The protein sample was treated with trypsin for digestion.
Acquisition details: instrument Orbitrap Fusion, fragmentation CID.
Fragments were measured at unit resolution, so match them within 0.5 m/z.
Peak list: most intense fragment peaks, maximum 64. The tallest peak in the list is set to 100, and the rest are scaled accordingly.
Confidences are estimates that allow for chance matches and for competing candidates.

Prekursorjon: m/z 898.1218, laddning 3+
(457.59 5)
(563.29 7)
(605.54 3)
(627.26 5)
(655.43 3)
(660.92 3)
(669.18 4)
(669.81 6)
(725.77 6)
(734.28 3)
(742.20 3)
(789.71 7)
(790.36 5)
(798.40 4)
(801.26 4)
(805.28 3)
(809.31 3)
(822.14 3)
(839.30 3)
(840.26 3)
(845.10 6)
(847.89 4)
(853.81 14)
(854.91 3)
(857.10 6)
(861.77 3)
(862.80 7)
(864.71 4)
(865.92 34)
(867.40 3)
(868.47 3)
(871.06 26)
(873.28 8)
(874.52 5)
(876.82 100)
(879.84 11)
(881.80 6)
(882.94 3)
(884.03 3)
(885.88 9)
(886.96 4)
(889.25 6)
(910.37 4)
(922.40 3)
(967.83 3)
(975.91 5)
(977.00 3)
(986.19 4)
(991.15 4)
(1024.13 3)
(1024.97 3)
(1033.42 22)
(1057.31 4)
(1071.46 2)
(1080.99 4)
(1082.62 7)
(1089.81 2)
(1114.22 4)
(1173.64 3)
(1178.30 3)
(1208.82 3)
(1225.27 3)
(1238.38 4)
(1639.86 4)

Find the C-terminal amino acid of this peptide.
That is arginine (R).

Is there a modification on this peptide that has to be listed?
Yes. Present: a TMT 6/10/11-plex tag on the N-terminus and oxidation on M16.

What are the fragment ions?
y5 = 627.26, y7 +MD = 873.28, b5 = 839.30, b12++ = 853.81, b15++ +LMD = 1033.42

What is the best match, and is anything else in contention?
  (+229.16)-REPQVNQQQLQQLMDM(+15.99)GFTR [99%]

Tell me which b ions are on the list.
b5, b12 and b15.